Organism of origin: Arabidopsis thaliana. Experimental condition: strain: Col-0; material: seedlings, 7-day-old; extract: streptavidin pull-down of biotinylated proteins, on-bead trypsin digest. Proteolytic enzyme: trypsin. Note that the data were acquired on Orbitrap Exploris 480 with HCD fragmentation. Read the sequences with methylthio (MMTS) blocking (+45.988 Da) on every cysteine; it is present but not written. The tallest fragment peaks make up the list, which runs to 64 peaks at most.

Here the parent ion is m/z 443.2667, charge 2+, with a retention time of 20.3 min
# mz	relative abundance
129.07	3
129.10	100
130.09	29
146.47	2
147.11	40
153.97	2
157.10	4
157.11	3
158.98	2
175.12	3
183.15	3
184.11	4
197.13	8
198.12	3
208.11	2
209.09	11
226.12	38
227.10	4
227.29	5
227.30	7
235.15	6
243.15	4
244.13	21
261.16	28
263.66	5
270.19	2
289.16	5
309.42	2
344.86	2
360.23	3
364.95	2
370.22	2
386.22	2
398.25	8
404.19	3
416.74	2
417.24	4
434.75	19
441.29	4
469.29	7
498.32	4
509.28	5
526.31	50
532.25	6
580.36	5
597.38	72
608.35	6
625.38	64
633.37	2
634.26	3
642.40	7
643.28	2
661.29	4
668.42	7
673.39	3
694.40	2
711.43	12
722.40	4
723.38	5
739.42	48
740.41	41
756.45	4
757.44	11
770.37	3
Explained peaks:
- y1, 147.11
- y2, 261.16
- y3, 360.23
- y4, 417.24
- b2, 270.19
- b3, 398.25
- b4, 469.29
- b4^2, 235.15
- b5, 526.31
- b5^2, 263.66
- b6, 625.38
- b7, 739.42
- y1-H2O, 129.10
- y1-NH3, 130.09
- y2-H2O, 243.15
- y2-NH3, 244.13
- b5-NH3, 509.28
- b6-NH3, 608.35
- b7-NH3, 722.40
- a4, 441.29
- a5, 498.32
- a6, 597.38
- a7, 711.43
- parent-NH3^2, 434.75
- int(AG), 129.07
- int(GV), 157.10
Peptide: RLQAGVNK
How sure: 99%
Modifications: none | Chemical formula: C37H68N14O11 | Explained intensity: 71% | Bonds covered: 6 of 7 | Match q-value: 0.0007 | Protein: Chaperonin 60 subunit beta 1, chloroplastic (CPN60B1, P21240) | Location: 70-77 | Precursor neutral mass: 884.519 Da | Residues the ladder does not order: R1-L2